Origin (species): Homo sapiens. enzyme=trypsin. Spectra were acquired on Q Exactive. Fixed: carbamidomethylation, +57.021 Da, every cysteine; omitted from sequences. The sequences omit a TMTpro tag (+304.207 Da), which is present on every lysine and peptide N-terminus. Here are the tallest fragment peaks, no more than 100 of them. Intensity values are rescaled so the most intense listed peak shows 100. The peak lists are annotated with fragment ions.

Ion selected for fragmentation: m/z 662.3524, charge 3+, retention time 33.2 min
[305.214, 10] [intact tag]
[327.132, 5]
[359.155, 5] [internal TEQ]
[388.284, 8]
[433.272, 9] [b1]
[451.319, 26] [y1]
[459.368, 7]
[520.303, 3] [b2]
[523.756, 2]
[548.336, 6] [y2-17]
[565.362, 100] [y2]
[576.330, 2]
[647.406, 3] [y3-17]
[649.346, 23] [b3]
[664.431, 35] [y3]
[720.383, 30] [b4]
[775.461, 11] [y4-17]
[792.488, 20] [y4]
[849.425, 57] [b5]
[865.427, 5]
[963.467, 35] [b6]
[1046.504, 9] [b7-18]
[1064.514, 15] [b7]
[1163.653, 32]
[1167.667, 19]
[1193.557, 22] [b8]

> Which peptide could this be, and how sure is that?
QSEAENTEQVNK
Confidence: 99%

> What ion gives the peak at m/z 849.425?
m/z 849.425 is due to b5, that is, the first 5 residues (QSEAE), charge 1+.